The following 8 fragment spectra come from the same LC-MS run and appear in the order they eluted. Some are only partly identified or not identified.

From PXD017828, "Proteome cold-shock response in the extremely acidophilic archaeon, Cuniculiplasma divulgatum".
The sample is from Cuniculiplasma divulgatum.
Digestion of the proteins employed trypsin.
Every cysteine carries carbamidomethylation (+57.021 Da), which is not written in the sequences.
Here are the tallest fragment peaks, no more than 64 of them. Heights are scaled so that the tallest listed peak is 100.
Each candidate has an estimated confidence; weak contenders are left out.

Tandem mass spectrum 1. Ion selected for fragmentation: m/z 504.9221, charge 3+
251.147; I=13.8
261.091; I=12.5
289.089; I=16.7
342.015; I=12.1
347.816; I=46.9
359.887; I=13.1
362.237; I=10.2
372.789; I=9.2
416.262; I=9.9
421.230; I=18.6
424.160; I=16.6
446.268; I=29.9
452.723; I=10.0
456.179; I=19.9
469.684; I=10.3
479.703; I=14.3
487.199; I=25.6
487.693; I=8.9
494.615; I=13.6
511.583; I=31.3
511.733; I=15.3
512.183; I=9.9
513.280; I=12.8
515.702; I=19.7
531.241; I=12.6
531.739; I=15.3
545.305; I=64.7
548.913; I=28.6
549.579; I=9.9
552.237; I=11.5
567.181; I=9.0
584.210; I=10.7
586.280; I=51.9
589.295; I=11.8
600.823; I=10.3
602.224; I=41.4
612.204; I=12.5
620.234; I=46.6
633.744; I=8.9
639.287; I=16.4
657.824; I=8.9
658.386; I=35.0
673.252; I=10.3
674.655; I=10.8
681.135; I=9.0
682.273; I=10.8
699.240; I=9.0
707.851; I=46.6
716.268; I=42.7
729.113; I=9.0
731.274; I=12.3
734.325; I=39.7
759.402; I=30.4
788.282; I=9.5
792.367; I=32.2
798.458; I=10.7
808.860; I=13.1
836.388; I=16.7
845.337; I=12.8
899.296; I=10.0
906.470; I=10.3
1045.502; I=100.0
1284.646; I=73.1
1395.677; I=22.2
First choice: VEIHELGDEESKK (confidence 90%)
Protein match: Thiol-disulfide isomerase or thioredoxin (CPM_0174, A0A1N5SFS7); Protein positions: 81-93; Neutral mass: 1511.744 Da; Order not fixed by the main ion series: V1-E2, H4-L6, G7-E9, S11-K13
Fragment ions:
251.147; I=13.8 ?
261.091; I=12.5 ?
289.089; I=16.7 ?
342.015; I=12.1 ?
347.816; I=46.9 ?
359.887; I=13.1 ?
362.237; I=10.2 y3
372.789; I=9.2 ?
416.262; I=9.9 ?
421.230; I=18.6 ?
424.160; I=16.6 ?
446.268; I=29.9 ?
452.723; I=10.0 ?
456.179; I=19.9 ?
469.684; I=10.3 ?
479.703; I=14.3 ?
487.199; I=25.6 ?
487.693; I=8.9 ?
494.615; I=13.6 ?
511.583; I=31.3 ?
511.733; I=15.3 b9++
512.183; I=9.9 ?
513.280; I=12.8 ?
515.702; I=19.7 ?
531.241; I=12.6 ?
531.739; I=15.3 ?
545.305; I=64.7 ?
548.913; I=28.6 ?
549.579; I=9.9 ?
552.237; I=11.5 ?
567.181; I=9.0 ?
584.210; I=10.7 ?
586.280; I=51.9 y10++
589.295; I=11.8 ?
600.823; I=10.3 ?
602.224; I=41.4 ?
612.204; I=12.5 ?
620.234; I=46.6 ?
633.744; I=8.9 ?
639.287; I=16.4 ?
657.824; I=8.9 ?
658.386; I=35.0 ?
673.252; I=10.3 ?
674.655; I=10.8 ?
681.135; I=9.0 ?
682.273; I=10.8 ?
699.240; I=9.0 ?
707.851; I=46.6 ?
716.268; I=42.7 ?
729.113; I=9.0 ?
731.274; I=12.3 ?
734.325; I=39.7 ?
759.402; I=30.4 ?
788.282; I=9.5 ?
792.367; I=32.2 y7
798.458; I=10.7 ?
808.860; I=13.1 ?
836.388; I=16.7 ?
845.337; I=12.8 ?
899.296; I=10.0 ?
906.470; I=10.3 ?
1045.502; I=100.0 ?
1284.646; I=73.1 y11
1395.677; I=22.2 y12-H2O

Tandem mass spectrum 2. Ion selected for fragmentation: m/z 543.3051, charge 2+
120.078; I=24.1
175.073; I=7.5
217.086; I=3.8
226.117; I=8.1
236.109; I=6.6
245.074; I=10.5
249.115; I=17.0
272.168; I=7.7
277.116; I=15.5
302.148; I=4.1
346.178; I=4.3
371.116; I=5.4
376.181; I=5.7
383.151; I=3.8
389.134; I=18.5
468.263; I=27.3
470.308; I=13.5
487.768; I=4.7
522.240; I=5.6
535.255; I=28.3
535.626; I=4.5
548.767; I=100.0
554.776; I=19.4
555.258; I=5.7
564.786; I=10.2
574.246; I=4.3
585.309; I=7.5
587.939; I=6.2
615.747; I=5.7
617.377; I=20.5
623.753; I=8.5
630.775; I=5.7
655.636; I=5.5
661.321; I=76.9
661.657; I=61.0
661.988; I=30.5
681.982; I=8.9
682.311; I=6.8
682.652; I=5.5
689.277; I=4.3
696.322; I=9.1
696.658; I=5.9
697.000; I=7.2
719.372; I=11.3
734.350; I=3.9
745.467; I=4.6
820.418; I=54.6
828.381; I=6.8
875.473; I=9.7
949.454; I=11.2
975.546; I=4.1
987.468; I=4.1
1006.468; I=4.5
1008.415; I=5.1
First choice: EPNKFVVPR (confidence 90%)
Protein match: Glycogen phosphorylase, muscle form (PYGM, P00489); Protein positions: 594-602; Neutral mass: 1084.596 Da; Order not fixed by the main ion series: E1-N3, P8-R9
Fragment ions:
120.078; I=24.1 imm F
175.073; I=7.5 ?
217.086; I=3.8 ?
226.117; I=8.1 b4-H2O++
236.109; I=6.6 ?
245.074; I=10.5 ?
249.115; I=17.0 ?
272.168; I=7.7 y2
277.116; I=15.5 ?
302.148; I=4.1 ?
346.178; I=4.3 ?
371.116; I=5.4 ?
376.181; I=5.7 ?
383.151; I=3.8 ?
389.134; I=18.5 ?
468.263; I=27.3 ?
470.308; I=13.5 y4
487.768; I=4.7 ?
522.240; I=5.6 ?
535.255; I=28.3 ?
535.626; I=4.5 ?
548.767; I=100.0 ?
554.776; I=19.4 ?
555.258; I=5.7 ?
564.786; I=10.2 ?
574.246; I=4.3 ?
585.309; I=7.5 ?
587.939; I=6.2 ?
615.747; I=5.7 ?
617.377; I=20.5 y5
623.753; I=8.5 ?
630.775; I=5.7 ?
655.636; I=5.5 ?
661.321; I=76.9 ?
661.657; I=61.0 ?
661.988; I=30.5 ?
681.982; I=8.9 ?
682.311; I=6.8 ?
682.652; I=5.5 ?
689.277; I=4.3 ?
696.322; I=9.1 ?
696.658; I=5.9 ?
697.000; I=7.2 ?
719.372; I=11.3 ?
734.350; I=3.9 ?
745.467; I=4.6 y6
820.418; I=54.6 ?
828.381; I=6.8 ?
875.473; I=9.7 ?
949.454; I=11.2 ?
975.546; I=4.1 ?
987.468; I=4.1 ?
1006.468; I=4.5 ?
1008.415; I=5.1 ?

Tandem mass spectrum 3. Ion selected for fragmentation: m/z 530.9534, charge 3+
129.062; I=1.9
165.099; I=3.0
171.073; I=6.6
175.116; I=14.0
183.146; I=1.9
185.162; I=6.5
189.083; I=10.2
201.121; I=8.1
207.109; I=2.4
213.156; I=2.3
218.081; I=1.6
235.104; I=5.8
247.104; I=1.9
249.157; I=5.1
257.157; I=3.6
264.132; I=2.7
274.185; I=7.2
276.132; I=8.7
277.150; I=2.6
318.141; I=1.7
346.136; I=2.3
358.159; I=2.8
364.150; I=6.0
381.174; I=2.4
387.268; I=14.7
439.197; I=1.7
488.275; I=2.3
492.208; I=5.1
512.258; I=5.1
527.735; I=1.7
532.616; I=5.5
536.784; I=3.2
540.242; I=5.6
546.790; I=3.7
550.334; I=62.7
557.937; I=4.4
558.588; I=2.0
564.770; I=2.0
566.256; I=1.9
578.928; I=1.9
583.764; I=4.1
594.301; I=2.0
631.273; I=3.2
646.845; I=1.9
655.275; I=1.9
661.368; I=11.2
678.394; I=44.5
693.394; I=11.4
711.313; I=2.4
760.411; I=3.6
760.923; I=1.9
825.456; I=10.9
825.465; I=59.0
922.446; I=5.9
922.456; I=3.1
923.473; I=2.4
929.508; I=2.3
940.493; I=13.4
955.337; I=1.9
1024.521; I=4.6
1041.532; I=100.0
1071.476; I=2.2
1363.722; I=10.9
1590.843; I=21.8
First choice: AGVAAIHIEDQELPK (confidence 60%); else another sequence or form (confidence 40%)
Neutral mass: 1589.838 Da
Fragment ions:
129.062; I=1.9 ?
165.099; I=3.0 ?
171.073; I=6.6 ?
175.116; I=14.0 ?
183.146; I=1.9 ?
185.162; I=6.5 ?
189.083; I=10.2 ?
201.121; I=8.1 ?
207.109; I=2.4 ?
213.156; I=2.3 ?
218.081; I=1.6 ?
235.104; I=5.8 ?
247.104; I=1.9 ?
249.157; I=5.1 ?
257.157; I=3.6 ?
264.132; I=2.7 ?
274.185; I=7.2 ?
276.132; I=8.7 ?
277.150; I=2.6 ?
318.141; I=1.7 ?
346.136; I=2.3 ?
358.159; I=2.8 ?
364.150; I=6.0 ?
381.174; I=2.4 ?
387.268; I=14.7 ?
439.197; I=1.7 ?
488.275; I=2.3 ?
492.208; I=5.1 ?
512.258; I=5.1 ?
527.735; I=1.7 ?
532.616; I=5.5 ?
536.784; I=3.2 ?
540.242; I=5.6 ?
546.790; I=3.7 ?
550.334; I=62.7 ?
557.937; I=4.4 ?
558.588; I=2.0 ?
564.770; I=2.0 ?
566.256; I=1.9 ?
578.928; I=1.9 ?
583.764; I=4.1 ?
594.301; I=2.0 ?
631.273; I=3.2 ?
646.845; I=1.9 y11++
655.275; I=1.9 ?
661.368; I=11.2 ?
678.394; I=44.5 ?
693.394; I=11.4 ?
711.313; I=2.4 ?
760.411; I=3.6 y14++
760.923; I=1.9 ?
825.456; I=10.9 ?
825.465; I=59.0 ?
922.446; I=5.9 ?
922.456; I=3.1 ?
923.473; I=2.4 ?
929.508; I=2.3 ?
940.493; I=13.4 ?
955.337; I=1.9 ?
1024.521; I=4.6 ?
1041.532; I=100.0 ?
1071.476; I=2.2 ?
1363.722; I=10.9 y12
1590.843; I=21.8 parent

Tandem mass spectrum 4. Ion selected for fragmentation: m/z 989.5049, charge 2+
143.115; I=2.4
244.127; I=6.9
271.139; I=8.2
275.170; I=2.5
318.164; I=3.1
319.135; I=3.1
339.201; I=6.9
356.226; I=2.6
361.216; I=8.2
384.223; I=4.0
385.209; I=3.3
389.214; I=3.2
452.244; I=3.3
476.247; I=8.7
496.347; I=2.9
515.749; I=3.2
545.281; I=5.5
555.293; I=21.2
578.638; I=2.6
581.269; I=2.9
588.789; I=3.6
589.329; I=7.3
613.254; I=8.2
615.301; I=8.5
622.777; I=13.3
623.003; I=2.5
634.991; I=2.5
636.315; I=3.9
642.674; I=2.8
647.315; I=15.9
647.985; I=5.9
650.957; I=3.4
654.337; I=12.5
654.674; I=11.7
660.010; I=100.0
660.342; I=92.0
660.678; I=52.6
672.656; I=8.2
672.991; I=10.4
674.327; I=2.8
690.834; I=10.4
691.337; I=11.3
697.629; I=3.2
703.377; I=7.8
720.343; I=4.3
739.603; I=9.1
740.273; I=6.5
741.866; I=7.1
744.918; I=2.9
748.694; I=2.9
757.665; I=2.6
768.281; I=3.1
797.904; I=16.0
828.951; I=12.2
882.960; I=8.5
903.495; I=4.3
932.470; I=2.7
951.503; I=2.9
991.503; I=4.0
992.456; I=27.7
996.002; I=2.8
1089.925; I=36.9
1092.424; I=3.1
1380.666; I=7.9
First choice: VNGIITPYKPMSMEAAAGK (confidence 90%)
Protein match: S-adenosylmethionine synthetase (CPM_0006, A0A1N5RYP3); Protein positions: 287-305; Neutral mass: 1976.995 Da; Order not fixed by the main ion series: V1-N2, I5-T6, P7-K9, P10-A16, A17-K19
Fragment ions:
143.115; I=2.4 ?
244.127; I=6.9 ?
271.139; I=8.2 b3
275.170; I=2.5 y3
318.164; I=3.1 ?
319.135; I=3.1 ?
339.201; I=6.9 ?
356.226; I=2.6 ?
361.216; I=8.2 ?
384.223; I=4.0 b4
385.209; I=3.3 ?
389.214; I=3.2 ?
452.244; I=3.3 ?
476.247; I=8.7 ?
496.347; I=2.9 ?
515.749; I=3.2 ?
545.281; I=5.5 ?
555.293; I=21.2 ?
578.638; I=2.6 ?
581.269; I=2.9 ?
588.789; I=3.6 ?
589.329; I=7.3 ?
613.254; I=8.2 ?
615.301; I=8.5 ?
622.777; I=13.3 ?
623.003; I=2.5 ?
634.991; I=2.5 ?
636.315; I=3.9 ?
642.674; I=2.8 ?
647.315; I=15.9 ?
647.985; I=5.9 ?
650.957; I=3.4 ?
654.337; I=12.5 ?
654.674; I=11.7 ?
660.010; I=100.0 ?
660.342; I=92.0 ?
660.678; I=52.6 ?
672.656; I=8.2 ?
672.991; I=10.4 ?
674.327; I=2.8 ?
690.834; I=10.4 y13++
691.337; I=11.3 y13++ 13C
697.629; I=3.2 ?
703.377; I=7.8 ?
720.343; I=4.3 ?
739.603; I=9.1 ?
740.273; I=6.5 ?
741.866; I=7.1 ?
744.918; I=2.9 ?
748.694; I=2.9 ?
757.665; I=2.6 ?
768.281; I=3.1 ?
797.904; I=16.0 y15++
828.951; I=12.2 ?
882.960; I=8.5 y17++
903.495; I=4.3 ?
932.470; I=2.7 ?
951.503; I=2.9 ?
991.503; I=4.0 ?
992.456; I=27.7 y10
996.002; I=2.8 ?
1089.925; I=36.9 ?
1092.424; I=3.1 ?
1380.666; I=7.9 y13

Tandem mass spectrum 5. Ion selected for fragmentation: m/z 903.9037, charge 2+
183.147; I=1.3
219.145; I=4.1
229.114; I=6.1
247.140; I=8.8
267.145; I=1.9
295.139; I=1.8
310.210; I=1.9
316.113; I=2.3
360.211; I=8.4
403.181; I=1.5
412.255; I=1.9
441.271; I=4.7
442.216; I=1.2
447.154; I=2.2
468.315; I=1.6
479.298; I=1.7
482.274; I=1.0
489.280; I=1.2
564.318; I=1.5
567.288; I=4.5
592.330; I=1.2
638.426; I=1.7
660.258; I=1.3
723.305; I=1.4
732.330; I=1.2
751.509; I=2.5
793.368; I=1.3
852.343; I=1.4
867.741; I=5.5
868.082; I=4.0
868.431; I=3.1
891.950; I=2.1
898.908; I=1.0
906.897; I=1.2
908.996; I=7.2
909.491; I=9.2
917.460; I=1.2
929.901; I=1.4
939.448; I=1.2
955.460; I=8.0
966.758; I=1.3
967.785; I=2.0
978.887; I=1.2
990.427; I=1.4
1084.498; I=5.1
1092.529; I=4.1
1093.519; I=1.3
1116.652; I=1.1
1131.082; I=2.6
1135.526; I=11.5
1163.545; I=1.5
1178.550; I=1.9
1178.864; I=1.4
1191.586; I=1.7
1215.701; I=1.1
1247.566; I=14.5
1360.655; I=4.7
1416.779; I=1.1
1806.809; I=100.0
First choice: EDAMLYEPDYELYR (confidence 90%)
Protein match: Small ribosomal subunit protein eS24 (rps24e, A0A1N5V8J5); Protein positions: 76-89; Neutral mass: 1805.793 Da; Order not fixed by the main ion series: E1-A3, P8-R14
Fragment ions:
183.147; I=1.3 ?
219.145; I=4.1 ?
229.114; I=6.1 ?
247.140; I=8.8 ?
267.145; I=1.9 ?
295.139; I=1.8 ?
310.210; I=1.9 ?
316.113; I=2.3 b3
360.211; I=8.4 ?
403.181; I=1.5 ?
412.255; I=1.9 ?
441.271; I=4.7 ?
442.216; I=1.2 ?
447.154; I=2.2 b4
468.315; I=1.6 ?
479.298; I=1.7 ?
482.274; I=1.0 ?
489.280; I=1.2 ?
564.318; I=1.5 ?
567.288; I=4.5 ?
592.330; I=1.2 ?
638.426; I=1.7 ?
660.258; I=1.3 ?
723.305; I=1.4 b6
732.330; I=1.2 ?
751.509; I=2.5 ?
793.368; I=1.3 ?
852.343; I=1.4 b7
867.741; I=5.5 ?
868.082; I=4.0 ?
868.431; I=3.1 ?
891.950; I=2.1 ?
898.908; I=1.0 ?
906.897; I=1.2 ?
908.996; I=7.2 ?
909.491; I=9.2 ?
917.460; I=1.2 ?
929.901; I=1.4 ?
939.448; I=1.2 ?
955.460; I=8.0 y7
966.758; I=1.3 ?
967.785; I=2.0 ?
978.887; I=1.2 ?
990.427; I=1.4 ?
1084.498; I=5.1 y8
1092.529; I=4.1 ?
1093.519; I=1.3 ?
1116.652; I=1.1 ?
1131.082; I=2.6 ?
1135.526; I=11.5 ?
1163.545; I=1.5 ?
1178.550; I=1.9 ?
1178.864; I=1.4 ?
1191.586; I=1.7 ?
1215.701; I=1.1 ?
1247.566; I=14.5 y9
1360.655; I=4.7 y10
1416.779; I=1.1 ?
1806.809; I=100.0 ?

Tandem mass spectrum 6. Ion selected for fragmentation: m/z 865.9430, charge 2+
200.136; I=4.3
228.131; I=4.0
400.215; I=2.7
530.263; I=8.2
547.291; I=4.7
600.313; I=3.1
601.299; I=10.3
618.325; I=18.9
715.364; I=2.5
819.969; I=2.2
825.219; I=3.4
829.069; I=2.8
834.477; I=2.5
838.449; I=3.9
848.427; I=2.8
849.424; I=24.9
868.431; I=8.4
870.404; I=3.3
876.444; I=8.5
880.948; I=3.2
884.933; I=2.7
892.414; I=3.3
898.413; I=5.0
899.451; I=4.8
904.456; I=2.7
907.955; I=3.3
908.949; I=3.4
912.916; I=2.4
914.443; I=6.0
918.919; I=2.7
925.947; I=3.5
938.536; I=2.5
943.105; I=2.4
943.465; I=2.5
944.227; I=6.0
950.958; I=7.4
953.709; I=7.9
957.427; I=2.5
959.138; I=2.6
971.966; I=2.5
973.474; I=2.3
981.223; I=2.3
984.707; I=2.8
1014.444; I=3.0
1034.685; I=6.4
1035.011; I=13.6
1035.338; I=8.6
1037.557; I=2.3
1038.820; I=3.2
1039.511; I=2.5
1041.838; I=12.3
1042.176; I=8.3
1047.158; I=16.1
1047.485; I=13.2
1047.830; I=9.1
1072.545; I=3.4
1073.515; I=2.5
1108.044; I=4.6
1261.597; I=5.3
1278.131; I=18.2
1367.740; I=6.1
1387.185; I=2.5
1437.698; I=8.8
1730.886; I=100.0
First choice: LSVGIEDAESIVDDIR (confidence 45%); else LSVGIEDAESLVDDIR (confidence 15%); else another sequence or form (confidence 40%)
The I/L forms fit the peaks equally well.
Neutral mass: 1729.871 Da
Fragment ions for the leading candidate:
200.136; I=4.3 ?
228.131; I=4.0 ?
400.215; I=2.7 ?
530.263; I=8.2 ?
547.291; I=4.7 ?
600.313; I=3.1 ?
601.299; I=10.3 ?
618.325; I=18.9 ?
715.364; I=2.5 ?
819.969; I=2.2 ?
825.219; I=3.4 ?
829.069; I=2.8 ?
834.477; I=2.5 ?
838.449; I=3.9 ?
848.427; I=2.8 ?
849.424; I=24.9 ?
868.431; I=8.4 ?
870.404; I=3.3 ?
876.444; I=8.5 ?
880.948; I=3.2 ?
884.933; I=2.7 ?
892.414; I=3.3 ?
898.413; I=5.0 ?
899.451; I=4.8 ?
904.456; I=2.7 ?
907.955; I=3.3 ?
908.949; I=3.4 ?
912.916; I=2.4 ?
914.443; I=6.0 b9
918.919; I=2.7 ?
925.947; I=3.5 ?
938.536; I=2.5 ?
943.105; I=2.4 ?
943.465; I=2.5 ?
944.227; I=6.0 ?
950.958; I=7.4 ?
953.709; I=7.9 ?
957.427; I=2.5 ?
959.138; I=2.6 ?
971.966; I=2.5 ?
973.474; I=2.3 ?
981.223; I=2.3 ?
984.707; I=2.8 ?
1014.444; I=3.0 ?
1034.685; I=6.4 ?
1035.011; I=13.6 ?
1035.338; I=8.6 ?
1037.557; I=2.3 ?
1038.820; I=3.2 ?
1039.511; I=2.5 ?
1041.838; I=12.3 ?
1042.176; I=8.3 ?
1047.158; I=16.1 ?
1047.485; I=13.2 ?
1047.830; I=9.1 ?
1072.545; I=3.4 ?
1073.515; I=2.5 ?
1108.044; I=4.6 ?
1261.597; I=5.3 y11
1278.131; I=18.2 ?
1367.740; I=6.1 ?
1387.185; I=2.5 ?
1437.698; I=8.8 ?
1730.886; I=100.0 parent

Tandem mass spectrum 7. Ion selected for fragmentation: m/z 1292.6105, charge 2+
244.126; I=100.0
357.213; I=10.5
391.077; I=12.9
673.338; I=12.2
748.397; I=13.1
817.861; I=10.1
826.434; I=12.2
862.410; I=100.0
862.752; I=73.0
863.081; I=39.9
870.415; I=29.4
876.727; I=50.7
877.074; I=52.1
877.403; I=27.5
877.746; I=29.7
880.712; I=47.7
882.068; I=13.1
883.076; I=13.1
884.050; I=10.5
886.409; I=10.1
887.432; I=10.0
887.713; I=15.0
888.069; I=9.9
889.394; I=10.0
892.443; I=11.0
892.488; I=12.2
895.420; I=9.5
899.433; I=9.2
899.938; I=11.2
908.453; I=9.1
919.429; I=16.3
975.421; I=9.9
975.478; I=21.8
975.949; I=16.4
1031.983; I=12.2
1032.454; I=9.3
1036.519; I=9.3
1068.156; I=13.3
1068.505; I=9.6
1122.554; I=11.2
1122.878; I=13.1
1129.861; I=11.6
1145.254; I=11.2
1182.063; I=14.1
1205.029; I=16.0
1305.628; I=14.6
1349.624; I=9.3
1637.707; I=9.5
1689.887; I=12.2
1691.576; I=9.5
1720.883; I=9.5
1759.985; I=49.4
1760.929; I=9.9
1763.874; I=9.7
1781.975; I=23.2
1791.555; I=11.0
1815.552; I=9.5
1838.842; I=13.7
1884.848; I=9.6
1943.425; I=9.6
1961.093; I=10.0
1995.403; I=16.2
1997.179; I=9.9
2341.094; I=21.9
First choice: LTESEISEMESLSSEALIDYLPQ (confidence 60%); else another sequence or form (confidence 40%)
Neutral mass: 2583.206 Da
Fragment ions:
244.126; I=100.0 y2
357.213; I=10.5 y3
391.077; I=12.9 ?
673.338; I=12.2 b6
748.397; I=13.1 y6
817.861; I=10.1 ?
826.434; I=12.2 ?
862.410; I=100.0 ?
862.752; I=73.0 ?
863.081; I=39.9 ?
870.415; I=29.4 ?
876.727; I=50.7 ?
877.074; I=52.1 ?
877.403; I=27.5 ?
877.746; I=29.7 ?
880.712; I=47.7 ?
882.068; I=13.1 ?
883.076; I=13.1 ?
884.050; I=10.5 ?
886.409; I=10.1 ?
887.432; I=10.0 ?
887.713; I=15.0 ?
888.069; I=9.9 ?
889.394; I=10.0 ?
892.443; I=11.0 ?
892.488; I=12.2 ?
895.420; I=9.5 ?
899.433; I=9.2 ?
899.938; I=11.2 ?
908.453; I=9.1 ?
919.429; I=16.3 ?
975.421; I=9.9 ?
975.478; I=21.8 ?
975.949; I=16.4 ?
1031.983; I=12.2 ?
1032.454; I=9.3 ?
1036.519; I=9.3 ?
1068.156; I=13.3 ?
1068.505; I=9.6 ?
1122.554; I=11.2 ?
1122.878; I=13.1 ?
1129.861; I=11.6 ?
1145.254; I=11.2 ?
1182.063; I=14.1 ?
1205.029; I=16.0 ?
1305.628; I=14.6 ?
1349.624; I=9.3 b12
1637.707; I=9.5 ?
1689.887; I=12.2 ?
1691.576; I=9.5 ?
1720.883; I=9.5 ?
1759.985; I=49.4 ?
1760.929; I=9.9 ?
1763.874; I=9.7 ?
1781.975; I=23.2 ?
1791.555; I=11.0 ?
1815.552; I=9.5 ?
1838.842; I=13.7 ?
1884.848; I=9.6 ?
1943.425; I=9.6 ?
1961.093; I=10.0 ?
1995.403; I=16.2 ?
1997.179; I=9.9 ?
2341.094; I=21.9 b21

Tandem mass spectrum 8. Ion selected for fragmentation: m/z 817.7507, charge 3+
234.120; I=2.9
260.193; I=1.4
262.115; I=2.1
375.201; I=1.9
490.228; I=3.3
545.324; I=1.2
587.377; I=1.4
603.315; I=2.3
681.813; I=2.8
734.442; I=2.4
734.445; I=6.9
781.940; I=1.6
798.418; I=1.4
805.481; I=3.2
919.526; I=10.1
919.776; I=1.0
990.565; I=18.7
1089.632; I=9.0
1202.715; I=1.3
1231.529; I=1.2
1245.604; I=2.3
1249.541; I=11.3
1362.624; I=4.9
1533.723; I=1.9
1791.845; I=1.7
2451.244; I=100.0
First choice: NFLDLGGTDNSDIVANAFDLVLK (confidence 99%)
Protein match: Succinate--CoA ligase [ADP-forming] subunit beta (sucC, A0A1N5VES4); Protein positions: 268-290; Neutral mass: 2450.230 Da; Order not fixed by the main ion series: N1-F2, G6-D12, D19-V21, L22-K23
Fragment ions:
234.120; I=2.9 a2
260.193; I=1.4 y2
262.115; I=2.1 b2
375.201; I=1.9 b3
490.228; I=3.3 b4
545.324; I=1.2 y10++
587.377; I=1.4 y5
603.315; I=2.3 b5
681.813; I=2.8 ?
734.442; I=2.4 ?
734.445; I=6.9 y6
781.940; I=1.6 ?
798.418; I=1.4 ?
805.481; I=3.2 y7
919.526; I=10.1 y8
919.776; I=1.0 ?
990.565; I=18.7 y9
1089.632; I=9.0 y10
1202.715; I=1.3 y11
1231.529; I=1.2 b12-H2O
1245.604; I=2.3 ?
1249.541; I=11.3 b12
1362.624; I=4.9 b13
1533.723; I=1.9 ?
1791.845; I=1.7 ?
2451.244; I=100.0 parent